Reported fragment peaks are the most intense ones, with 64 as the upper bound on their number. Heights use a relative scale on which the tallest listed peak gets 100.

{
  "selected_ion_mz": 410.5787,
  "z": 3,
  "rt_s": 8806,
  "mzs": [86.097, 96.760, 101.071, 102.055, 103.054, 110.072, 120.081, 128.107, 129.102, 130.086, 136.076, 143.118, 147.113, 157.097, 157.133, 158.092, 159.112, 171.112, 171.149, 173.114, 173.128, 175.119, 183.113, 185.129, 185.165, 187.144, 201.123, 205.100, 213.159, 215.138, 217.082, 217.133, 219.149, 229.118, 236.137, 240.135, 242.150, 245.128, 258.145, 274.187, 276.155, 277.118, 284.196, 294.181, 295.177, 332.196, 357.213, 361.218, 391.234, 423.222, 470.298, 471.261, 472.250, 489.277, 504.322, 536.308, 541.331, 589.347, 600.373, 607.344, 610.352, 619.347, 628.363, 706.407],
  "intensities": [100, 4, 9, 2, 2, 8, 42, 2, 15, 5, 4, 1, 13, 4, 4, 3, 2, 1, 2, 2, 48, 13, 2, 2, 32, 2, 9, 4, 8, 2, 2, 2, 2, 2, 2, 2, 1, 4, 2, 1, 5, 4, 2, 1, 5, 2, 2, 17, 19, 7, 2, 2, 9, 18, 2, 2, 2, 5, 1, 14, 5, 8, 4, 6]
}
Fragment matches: [(86.097, "L/I immonium"), (101.071, "Q immonium"), (158.092, "y1-NH3"), (175.119, "y1"), (236.137, "y4-H2O²⁺"), (274.187, "y2"), (357.213, "b3"), (361.218, "y3"), (470.298, "b4"), (471.261, "y4-H2O"), (472.250, "y4-NH3"), (489.277, "y4"), (541.331, "b5"), (600.373, "a6"), (610.352, "b6-H2O"), (628.363, "b6")]
First choice: KLDLASLQSVR
Assignment confidence: almost certain
Elemental formula: C53H96N16O17
Calculated monoisotopic mass: 1228.7139 Da
Error: +0.3 ppm
Matched intensity: 37%
Cleavages seen: 8 of 10
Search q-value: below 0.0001
Source protein: Retinol dehydrogenase 13 (TRIADDRAFT_19714, B3RKN6)
Order taken from the database: K1-D3

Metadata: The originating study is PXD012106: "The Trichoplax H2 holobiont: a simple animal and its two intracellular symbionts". Species of origin: Trichoplax sp. H2. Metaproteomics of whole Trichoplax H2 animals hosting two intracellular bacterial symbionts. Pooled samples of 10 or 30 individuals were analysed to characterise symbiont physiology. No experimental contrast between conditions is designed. Sample conditions: material: whole animals. The digest was prepared with trypsin. Run on Q Exactive, fragmented with HCD.